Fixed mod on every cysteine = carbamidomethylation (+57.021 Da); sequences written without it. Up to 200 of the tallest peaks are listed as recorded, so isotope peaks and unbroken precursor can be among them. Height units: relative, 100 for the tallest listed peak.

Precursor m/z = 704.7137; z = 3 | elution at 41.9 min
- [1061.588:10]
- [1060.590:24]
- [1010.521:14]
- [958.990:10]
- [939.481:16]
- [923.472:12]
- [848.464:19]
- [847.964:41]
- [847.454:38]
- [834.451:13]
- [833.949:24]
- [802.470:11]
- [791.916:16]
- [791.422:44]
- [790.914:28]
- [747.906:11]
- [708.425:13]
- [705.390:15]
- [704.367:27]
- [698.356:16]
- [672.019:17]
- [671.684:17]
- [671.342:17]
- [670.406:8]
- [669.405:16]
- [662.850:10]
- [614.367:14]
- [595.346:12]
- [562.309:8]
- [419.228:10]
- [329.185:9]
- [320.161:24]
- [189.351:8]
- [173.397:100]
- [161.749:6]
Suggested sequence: GVYVISVAAELAGMHPQTLR (confidence 90%)
PTMs: none
Formula: C94H154N26O27S
Theoretical neutral mass: 2111.1197 Da
Explained intensity: 41%
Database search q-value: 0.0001
Residues the ladder does not order: G1-Y3, S6-E10, G13-H15, P16-R20
What each peak is:
614.367: y5+
939.481: y8+ +GMH
1010.521: y9+ +A
562.309: y10++ +L
790.914: y15++
847.454: y16++ +I
320.161: b3+ +GVY
419.228: b4+ +V
329.185: SVAA internal
791.422: y15++ M+1
791.916: y15++ M+2
847.964: y16++ M+1
848.464: y16++ M+2

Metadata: organism=Ferrimicrobium acidiphilum DSM 19497. Sample details: run type: fraction series; strain: DSM 19497; material: cells; fraction: basic reverse phase fraction 06. The peptides result from digestion with trypsin. MS instrument: Orbitrap Fusion | fragmentation: HCD.